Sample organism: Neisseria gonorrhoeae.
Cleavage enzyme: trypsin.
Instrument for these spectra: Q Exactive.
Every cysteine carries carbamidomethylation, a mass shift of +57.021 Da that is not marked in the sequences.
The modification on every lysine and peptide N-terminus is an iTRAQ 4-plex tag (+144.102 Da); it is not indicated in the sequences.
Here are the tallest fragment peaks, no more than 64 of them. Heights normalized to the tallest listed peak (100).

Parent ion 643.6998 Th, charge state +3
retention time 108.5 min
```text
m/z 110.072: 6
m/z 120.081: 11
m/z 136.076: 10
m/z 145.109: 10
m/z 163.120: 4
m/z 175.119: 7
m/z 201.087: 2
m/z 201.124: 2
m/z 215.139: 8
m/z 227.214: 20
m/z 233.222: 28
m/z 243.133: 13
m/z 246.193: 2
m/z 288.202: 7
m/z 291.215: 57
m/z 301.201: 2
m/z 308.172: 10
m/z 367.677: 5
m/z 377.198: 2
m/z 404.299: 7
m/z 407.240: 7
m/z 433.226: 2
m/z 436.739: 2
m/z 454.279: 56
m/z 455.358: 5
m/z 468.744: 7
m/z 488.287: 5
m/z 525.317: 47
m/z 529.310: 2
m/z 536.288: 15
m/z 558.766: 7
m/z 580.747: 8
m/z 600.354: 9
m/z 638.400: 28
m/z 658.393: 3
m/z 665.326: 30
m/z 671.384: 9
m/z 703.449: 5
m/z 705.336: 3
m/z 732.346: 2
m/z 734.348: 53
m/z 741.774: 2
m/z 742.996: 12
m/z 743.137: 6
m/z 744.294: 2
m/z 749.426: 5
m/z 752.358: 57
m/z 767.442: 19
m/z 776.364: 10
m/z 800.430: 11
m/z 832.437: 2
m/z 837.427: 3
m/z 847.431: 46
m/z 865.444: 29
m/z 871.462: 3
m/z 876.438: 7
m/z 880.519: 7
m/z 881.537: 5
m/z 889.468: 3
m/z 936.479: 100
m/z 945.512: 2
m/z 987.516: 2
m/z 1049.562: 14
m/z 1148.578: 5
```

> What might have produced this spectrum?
{"YVEESLAILELAYK": "99%"}

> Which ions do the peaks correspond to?
936.479: b7; 291.215: y1; 752.358: b5; 454.279: y2; 734.348: b5-18; 525.317: y3; 847.431: b6-18; 665.326: b4; 865.444: b6; 638.400: y4; 767.442: y5; 536.288: b3; 1049.562: b8; 243.133: LE internal; 308.172: b1; 136.076: imm Y; 145.109: cleaved tag; 215.139: LE-28 internal; 880.519: y6; 407.240: b2; 749.426: y5-18; 201.124: SL internal

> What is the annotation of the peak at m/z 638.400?
m/z: 638.400 | Ion: y4 | Description: the last 4 residues (LAYK), charge 1+

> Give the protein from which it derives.
Outer membrane protein assembly factor BamD (bamD, Q50985), residues 213 to 226; it is shared, with other genes numbering 1.